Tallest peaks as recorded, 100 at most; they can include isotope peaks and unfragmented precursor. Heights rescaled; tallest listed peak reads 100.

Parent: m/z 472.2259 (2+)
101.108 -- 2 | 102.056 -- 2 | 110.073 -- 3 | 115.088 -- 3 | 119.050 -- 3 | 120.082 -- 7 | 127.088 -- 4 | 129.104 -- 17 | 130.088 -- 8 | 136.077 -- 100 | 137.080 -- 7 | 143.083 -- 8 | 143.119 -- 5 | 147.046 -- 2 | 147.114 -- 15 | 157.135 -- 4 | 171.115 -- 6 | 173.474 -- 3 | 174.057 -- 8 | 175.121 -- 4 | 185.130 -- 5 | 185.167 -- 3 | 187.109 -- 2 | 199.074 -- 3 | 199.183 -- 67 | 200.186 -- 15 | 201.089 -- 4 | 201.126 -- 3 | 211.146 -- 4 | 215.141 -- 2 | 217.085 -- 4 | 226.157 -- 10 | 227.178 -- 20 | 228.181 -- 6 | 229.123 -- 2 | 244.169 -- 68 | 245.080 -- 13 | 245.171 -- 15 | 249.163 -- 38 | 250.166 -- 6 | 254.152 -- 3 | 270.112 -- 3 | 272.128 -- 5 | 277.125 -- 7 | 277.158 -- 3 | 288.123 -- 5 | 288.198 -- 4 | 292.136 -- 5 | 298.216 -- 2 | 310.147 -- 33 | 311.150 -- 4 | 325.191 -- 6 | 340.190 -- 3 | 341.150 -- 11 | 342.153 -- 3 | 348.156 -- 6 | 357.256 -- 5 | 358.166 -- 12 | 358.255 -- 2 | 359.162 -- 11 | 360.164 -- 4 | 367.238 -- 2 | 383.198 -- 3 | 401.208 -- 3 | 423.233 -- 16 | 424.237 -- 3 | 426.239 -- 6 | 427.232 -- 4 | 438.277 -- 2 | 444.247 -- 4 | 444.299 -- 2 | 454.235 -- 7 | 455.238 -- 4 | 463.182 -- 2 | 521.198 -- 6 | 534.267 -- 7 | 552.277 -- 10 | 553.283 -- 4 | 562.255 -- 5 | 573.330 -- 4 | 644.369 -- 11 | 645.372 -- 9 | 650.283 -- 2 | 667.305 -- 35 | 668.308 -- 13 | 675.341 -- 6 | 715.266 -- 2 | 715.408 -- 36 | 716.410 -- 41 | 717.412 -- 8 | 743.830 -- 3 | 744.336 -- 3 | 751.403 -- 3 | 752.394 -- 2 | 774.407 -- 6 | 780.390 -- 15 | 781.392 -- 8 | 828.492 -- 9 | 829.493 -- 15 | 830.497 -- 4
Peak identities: 147.114 [y1 +K] | 310.147 [y2 +M[Dioxidation]] | 423.233 [y3 +L] | 552.277 [y4 +E] | 667.305 [y5 +D] | 780.390 [y6 +L] | 277.158 [b2 +YL] | 129.104 [y1-H2O] | 130.088 [y1-NH3] | 292.136 [y2-H2O] | 534.267 [y4-H2O] | 650.283 [y5-NH3] | 249.163 [a2] | 358.166 [internal LDE] | 521.198 [internal DELM[Dioxidation]] | 101.108 [K immonium] | 102.056 [E immonium] | 136.077 [Y immonium] | 137.080 [Y immonium 13C] | 250.166 [a2 13C] | 311.150 [y2 13C] | 424.237 [y3 13C] | 553.283 [y4 13C] | 668.308 [y5 13C] | 781.392 [y6 13C]
Likeliest peptide: YLDELM[Dioxidation]K (confidence 90%)
PTMs: dioxidation on M6 | Theoretical neutral mass: 942.4368 Da | Mass error: +0.4 ppm

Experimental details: The sample comes from Sus scrofa. The study compares the proteomes of decellularized extracellular matrix (dECM) biomaterials from two porcine tissue sources. Native vocal fold tissue, vocal fold dECM, and a commercial small intestinal submucosa dECM were each analysed in six runs. Sample conditions: material: small intestinal submucosa; treatment: decellularized (commercial). Proteolytic enzyme: trypsin. Recorded on Orbitrap Fusion.